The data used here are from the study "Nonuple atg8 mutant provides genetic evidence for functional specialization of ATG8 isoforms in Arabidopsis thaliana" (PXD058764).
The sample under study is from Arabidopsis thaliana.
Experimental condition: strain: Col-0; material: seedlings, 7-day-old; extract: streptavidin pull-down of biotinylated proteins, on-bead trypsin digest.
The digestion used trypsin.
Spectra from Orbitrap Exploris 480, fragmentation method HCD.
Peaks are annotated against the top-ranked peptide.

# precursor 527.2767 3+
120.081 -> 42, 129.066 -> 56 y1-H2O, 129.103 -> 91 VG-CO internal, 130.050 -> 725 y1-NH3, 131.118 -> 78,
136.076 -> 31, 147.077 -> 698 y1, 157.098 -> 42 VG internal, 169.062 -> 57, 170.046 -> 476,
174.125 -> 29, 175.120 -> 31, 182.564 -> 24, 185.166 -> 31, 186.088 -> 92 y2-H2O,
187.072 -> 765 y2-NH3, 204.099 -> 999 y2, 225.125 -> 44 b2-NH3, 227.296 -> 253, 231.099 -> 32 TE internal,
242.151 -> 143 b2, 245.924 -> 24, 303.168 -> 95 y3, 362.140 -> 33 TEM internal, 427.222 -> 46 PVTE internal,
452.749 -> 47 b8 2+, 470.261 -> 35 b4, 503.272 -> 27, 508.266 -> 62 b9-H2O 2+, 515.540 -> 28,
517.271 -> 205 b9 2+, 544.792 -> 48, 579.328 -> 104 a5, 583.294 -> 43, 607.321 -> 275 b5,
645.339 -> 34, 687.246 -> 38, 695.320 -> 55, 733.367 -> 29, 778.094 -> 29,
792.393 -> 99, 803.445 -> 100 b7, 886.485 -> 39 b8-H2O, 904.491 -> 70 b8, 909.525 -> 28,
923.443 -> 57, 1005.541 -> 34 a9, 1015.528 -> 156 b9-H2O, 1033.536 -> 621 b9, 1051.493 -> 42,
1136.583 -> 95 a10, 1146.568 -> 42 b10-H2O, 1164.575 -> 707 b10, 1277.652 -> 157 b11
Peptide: LQVEHPVTEMIVGQ
Confidence: 99%
Alternative assignments: n/a
Mods: none
Molecular formula: C69H114N18O22S
Calculated monoisotopic mass: 1578.8076 Da
Backbone bonds with an ion: 10 of 13
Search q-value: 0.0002
Neutral mass: 1578.808 Da
Residues the ladder does not order: L1-Q2, V3-E4, P6-V7